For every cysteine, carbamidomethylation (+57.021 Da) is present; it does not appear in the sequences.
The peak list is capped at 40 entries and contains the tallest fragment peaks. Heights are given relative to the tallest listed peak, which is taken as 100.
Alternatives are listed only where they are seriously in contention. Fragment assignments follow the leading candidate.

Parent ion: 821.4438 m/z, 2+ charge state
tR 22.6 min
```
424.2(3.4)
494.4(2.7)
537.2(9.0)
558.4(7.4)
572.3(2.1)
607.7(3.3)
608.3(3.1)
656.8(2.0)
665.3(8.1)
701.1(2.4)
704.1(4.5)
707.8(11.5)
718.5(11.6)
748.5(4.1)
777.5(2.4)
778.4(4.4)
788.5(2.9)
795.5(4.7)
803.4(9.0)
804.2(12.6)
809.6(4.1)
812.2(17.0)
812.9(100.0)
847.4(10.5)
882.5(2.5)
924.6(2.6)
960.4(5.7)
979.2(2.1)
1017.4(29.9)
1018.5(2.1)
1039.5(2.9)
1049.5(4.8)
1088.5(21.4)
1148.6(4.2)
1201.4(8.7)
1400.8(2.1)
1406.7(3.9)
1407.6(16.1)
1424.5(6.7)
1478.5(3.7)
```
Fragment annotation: 558.4 (y5), 718.5 (y6 +C), 847.4 (y7 +E), 960.4 (y8 +I), 1017.4 (y9 +G), 1088.5 (y10 +A), 1201.4 (y11 +L), 795.5 (b8), 924.6 (b9 +E), 1424.5 (b13), 537.2 (b5-17), 608.3 (b6-17), 777.5 (b8-18), 778.4 (b8-17), 1406.7 (b13-18), 1407.6 (b13-17), 665.3 (b7-17 or y12^2), 812.9 (prec-18^2), 1018.5 (y9 13C)
Call: QIAQLAGIECPKDAK
Probability correct: 90%
Modifications: only the fixed ones
Formula: C70H120N20O23S
Monoisotopic mass: 1640.8556 Da
Error: +10.6 ppm
Bond coverage: 8 of 14
Protein match: Aldehyde-alcohol dehydrogenase (adhE, A0A136WFY6)
Residues: 318-332
Measured neutral mass: 1640.873 Da
Termini: one end was not made by the enzyme
Residues whose order the peaks leave open: Q1-Q4, P11-D13, A14-K15

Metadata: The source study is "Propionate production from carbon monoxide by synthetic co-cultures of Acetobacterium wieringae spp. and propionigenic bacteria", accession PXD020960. The study covers Acetobacterium wieringae and Anaerotignum neopropionicum DSM 3847. Recorded for this sample: strain: Acetobacterium wieringae strain JM + Anaerotignum neopropionicum DSM 3847; material: cell pellet; treatment: carbon monoxide with 20 mM acetate; medium: basal medium with 1 mM formate, 0.1 g/L yeast extract, 20 mM acetate, CO/N2/CO2 (50:30:20) headspace; time: day 4; extract: SDS lysate, in-gel trypsin digest; fraction: gel slice 1. The peptides come from proteins digested with trypsin. Instrument used: LTQ Orbitrap. Fragmentation used: CID. Fragment masses are of low resolution, good to about 0.5 m/z.